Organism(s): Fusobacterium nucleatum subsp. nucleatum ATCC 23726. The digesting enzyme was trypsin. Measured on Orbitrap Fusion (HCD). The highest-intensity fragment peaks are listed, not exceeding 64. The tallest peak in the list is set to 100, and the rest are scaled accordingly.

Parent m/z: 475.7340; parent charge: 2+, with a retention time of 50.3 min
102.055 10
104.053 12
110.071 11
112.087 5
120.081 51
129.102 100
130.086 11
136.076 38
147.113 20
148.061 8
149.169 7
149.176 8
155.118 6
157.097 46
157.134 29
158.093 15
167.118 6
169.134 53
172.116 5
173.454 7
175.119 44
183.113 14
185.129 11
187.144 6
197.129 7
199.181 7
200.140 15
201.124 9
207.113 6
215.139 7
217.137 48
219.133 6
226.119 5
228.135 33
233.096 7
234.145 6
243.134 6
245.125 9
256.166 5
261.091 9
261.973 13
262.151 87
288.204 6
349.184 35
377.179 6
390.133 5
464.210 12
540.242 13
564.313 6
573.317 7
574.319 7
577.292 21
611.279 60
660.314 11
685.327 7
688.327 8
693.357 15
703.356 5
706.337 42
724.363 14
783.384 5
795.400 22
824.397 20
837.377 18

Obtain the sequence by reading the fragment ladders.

The precursor is at m/z 475.7340, its charge is 2+, and its neutral mass is 949.453 Da.

y series (read from the C-terminus; start 19.018, water plus a proton):
y1 175.119: +156.101 = R
y2 262.151: +87.032 = S
y3 349.184: +87.033 = S
y4 464.210: +115.026 = D
y5 577.292: +113.082 = L/I
y6 706.337: +129.045 = E
y7 837.377: +131.040 = M
From the last y ion to the intact peptide (MH+): 113.08 = L/I

Result: IMELDSSR, 949.454 Da (calculated). The mass differences alone cannot distinguish L from I.

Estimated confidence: very high
What each peak is: y2 262.151 | a2 217.137 | y1 175.119 | y6 706.337 | y3 349.184 | y5 577.292 | y7 837.377 | y1-NH3 158.093 | imm. M 104.053 | y4 464.210 | imm. E 102.055 | y2-NH3 245.125 | y6-H2O 688.327 | imm. R-NH3 112.087
Further peaks fit a co-eluting peptide: GVAIAYDSR [z=2] - b2 157.097 | b3 228.135 | y3 377.179 | y4 540.242 | y5 611.279 | y6 724.363 | y7 795.400